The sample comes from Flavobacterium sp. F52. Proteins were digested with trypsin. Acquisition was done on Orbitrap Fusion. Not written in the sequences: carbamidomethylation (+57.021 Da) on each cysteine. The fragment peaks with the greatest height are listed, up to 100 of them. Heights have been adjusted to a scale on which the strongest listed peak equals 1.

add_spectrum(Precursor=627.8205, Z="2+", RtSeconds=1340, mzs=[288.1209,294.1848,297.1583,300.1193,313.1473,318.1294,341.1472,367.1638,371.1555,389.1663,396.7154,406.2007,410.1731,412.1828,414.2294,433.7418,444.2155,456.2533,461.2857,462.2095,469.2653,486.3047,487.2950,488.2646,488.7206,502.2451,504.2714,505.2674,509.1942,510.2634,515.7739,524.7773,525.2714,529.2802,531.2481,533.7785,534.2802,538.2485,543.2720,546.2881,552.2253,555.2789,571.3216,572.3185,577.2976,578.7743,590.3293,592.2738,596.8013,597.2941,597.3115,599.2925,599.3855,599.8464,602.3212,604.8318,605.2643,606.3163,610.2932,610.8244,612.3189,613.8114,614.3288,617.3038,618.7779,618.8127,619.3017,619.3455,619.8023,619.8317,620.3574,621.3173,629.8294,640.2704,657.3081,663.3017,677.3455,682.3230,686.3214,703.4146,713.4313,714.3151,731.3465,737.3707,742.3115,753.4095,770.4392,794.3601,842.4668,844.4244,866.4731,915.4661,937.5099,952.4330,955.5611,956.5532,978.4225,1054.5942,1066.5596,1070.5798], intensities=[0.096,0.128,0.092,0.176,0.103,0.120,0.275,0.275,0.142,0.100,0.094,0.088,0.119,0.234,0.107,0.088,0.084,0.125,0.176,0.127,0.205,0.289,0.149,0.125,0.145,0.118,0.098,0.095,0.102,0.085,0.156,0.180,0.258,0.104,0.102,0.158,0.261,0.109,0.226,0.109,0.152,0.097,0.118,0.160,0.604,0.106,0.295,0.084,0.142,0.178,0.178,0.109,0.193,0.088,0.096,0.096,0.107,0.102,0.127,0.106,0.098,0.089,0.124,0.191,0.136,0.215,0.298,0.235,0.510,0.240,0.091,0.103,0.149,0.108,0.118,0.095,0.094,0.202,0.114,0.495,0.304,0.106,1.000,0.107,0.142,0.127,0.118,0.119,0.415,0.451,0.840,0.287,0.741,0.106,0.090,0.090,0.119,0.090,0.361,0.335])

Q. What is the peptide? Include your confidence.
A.
#1 TSEAYLEWKK | firm

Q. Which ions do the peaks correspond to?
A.
461.2857 → y(3)
590.3293 → y(4)
703.4146 → y(5)
866.4731 → y(6)
433.7418 → y(6)(2+)
937.5099 → y(7)
469.2653 → y(7)(2+)
1066.5596 → y(8)
533.7785 → y(8)(2+)
577.2976 → y(9)(2+)
318.1294 → b(3)
389.1663 → b(4)
552.2253 → b(5)
794.3601 → b(7)
572.3185 → y(4)-H2O
524.7773 → y(8)-H2O(2+)
525.2714 → y(8)-NH3(2+)
300.1193 → b(3)-H2O
371.1555 → b(4)-H2O
618.8127 → parent-H2O(2+)
619.3017 → parent-NH3(2+)
288.1209 → int SEA
592.2738 → int YLEW
Likely also present: GKDLENLPITR, charge 2, m/z 628.35; its peaks: y(4) 486.3047, y(5) 599.3855, y(6) 713.4313, y(7) 842.4668, y(8) 955.5611, y(9) 1070.5798